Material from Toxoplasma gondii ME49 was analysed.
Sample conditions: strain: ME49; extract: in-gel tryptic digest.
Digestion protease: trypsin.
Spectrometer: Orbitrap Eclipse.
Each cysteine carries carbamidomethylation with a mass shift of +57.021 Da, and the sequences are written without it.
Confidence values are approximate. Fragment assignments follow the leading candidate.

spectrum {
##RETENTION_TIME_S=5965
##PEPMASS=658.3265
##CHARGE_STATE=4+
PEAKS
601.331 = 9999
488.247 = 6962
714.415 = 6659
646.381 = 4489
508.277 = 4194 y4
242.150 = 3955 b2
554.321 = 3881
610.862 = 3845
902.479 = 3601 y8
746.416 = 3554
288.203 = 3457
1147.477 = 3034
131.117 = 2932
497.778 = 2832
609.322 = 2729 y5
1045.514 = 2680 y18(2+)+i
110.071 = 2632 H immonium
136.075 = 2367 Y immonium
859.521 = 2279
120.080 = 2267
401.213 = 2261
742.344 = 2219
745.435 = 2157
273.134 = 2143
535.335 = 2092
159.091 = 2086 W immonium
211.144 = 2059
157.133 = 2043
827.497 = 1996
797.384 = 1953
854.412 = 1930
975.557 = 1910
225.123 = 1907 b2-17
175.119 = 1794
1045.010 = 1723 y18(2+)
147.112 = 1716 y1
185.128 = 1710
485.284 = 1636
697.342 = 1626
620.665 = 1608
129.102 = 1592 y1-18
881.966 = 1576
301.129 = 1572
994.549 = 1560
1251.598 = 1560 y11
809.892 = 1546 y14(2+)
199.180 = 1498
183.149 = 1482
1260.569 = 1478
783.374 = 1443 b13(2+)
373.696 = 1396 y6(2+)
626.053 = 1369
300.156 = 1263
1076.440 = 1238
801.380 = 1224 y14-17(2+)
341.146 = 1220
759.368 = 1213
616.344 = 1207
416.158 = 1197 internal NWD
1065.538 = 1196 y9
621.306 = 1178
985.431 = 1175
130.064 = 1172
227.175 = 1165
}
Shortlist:
1. LQNWDLLEHMVDAYGVHTPYTK - highly likely
Elemental formula: C120H176N30O35S | Calculated mass: 2629.2635 Da | Error: +5.1 ppm | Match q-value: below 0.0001 | From protein: Non-specific serine/threonine protein kinase (TGME49_268370, S8F440) | Neutral mass: 2629.277 Da | Residues whose order the peaks leave open: L1-Q2, N3-W4, D5-E8, H9-V11, D12-A13, G15-V16, P19-T21
Likely co-fragmented peptide: AILDCVEDCALLLSPER [z=3] - y1 175.119, b2 185.128, y3 401.213, y4 488.247, y5 601.331, y6 714.415, y7 827.497, b9 1076.440, b10 1147.477, b11 1260.569